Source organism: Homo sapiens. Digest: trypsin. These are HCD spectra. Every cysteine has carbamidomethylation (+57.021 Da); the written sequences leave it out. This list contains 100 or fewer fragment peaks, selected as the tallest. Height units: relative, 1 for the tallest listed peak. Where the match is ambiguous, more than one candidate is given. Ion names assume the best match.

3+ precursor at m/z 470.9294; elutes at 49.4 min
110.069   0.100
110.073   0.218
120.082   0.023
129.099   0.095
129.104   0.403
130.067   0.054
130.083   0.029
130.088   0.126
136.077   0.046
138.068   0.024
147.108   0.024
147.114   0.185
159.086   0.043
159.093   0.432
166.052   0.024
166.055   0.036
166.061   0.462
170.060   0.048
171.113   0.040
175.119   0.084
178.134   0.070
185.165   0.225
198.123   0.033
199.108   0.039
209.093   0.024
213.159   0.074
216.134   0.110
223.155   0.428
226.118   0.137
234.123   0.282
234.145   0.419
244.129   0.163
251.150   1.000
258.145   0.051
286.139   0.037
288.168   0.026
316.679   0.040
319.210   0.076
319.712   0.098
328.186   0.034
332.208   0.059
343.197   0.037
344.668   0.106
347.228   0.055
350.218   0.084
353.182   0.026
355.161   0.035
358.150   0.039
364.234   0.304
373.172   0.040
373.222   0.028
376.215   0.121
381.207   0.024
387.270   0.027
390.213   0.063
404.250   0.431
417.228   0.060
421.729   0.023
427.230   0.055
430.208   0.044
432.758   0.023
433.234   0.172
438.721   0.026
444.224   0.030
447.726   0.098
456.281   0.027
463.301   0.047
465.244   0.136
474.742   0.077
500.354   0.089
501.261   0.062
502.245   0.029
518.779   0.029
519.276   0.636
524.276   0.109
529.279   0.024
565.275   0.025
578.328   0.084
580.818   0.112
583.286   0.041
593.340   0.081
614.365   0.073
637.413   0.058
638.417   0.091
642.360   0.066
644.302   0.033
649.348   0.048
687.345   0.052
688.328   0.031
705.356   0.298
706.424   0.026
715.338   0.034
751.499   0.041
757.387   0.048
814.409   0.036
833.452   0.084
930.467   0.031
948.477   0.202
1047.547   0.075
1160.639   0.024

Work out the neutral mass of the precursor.
Applying (m/z − 1.00728) × 3 yields 1409.766 Da.

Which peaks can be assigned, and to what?
imm(H) 110.073; y(1)-H2O 129.104; y(1)-NH3 130.088; y(1) 147.114; imm(W) 159.093; internal GL 171.113; internal LV-CO 185.165; internal LV 213.159; y(2)-H2O 216.134; a(2) 223.155; y(2) 234.145; internal DK 244.129; b(2) 251.150; internal GLS 258.145; internal N[Deamidated]GL 286.139; internal LVD 328.186; internal VDK 343.197; y(6)-NH3²⁺ 344.668; y(3) 347.228; internal HLV 350.218; y(6)²⁺ 353.182; b(3) 364.234; internal N[Deamidated]GLS 373.172; y(4) 404.250; y(7)²⁺ 417.228; internal DKW 430.208; y(11)³⁺ 433.234; internal LVDK 456.281; b(4) 463.301; internal HLVD 465.244; y(8)²⁺ 474.742; y(5)-H2O 501.261; y(5)-NH3 502.245; y(5) 519.276; y(9)²⁺ 524.276; internal VDKW 529.279; b(5) 578.328; y(10)²⁺ 580.818; y(11)²⁺ 649.348; y(6)-H2O 687.345; y(6)-NH3 688.328; y(6) 705.356; b(6) 706.424; y(7) 833.452; y(8)-H2O 930.467; y(8) 948.477; y(9) 1047.547; y(10) 1160.639

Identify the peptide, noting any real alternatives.
IHLVDKWN[Deamidated]GLSK 99%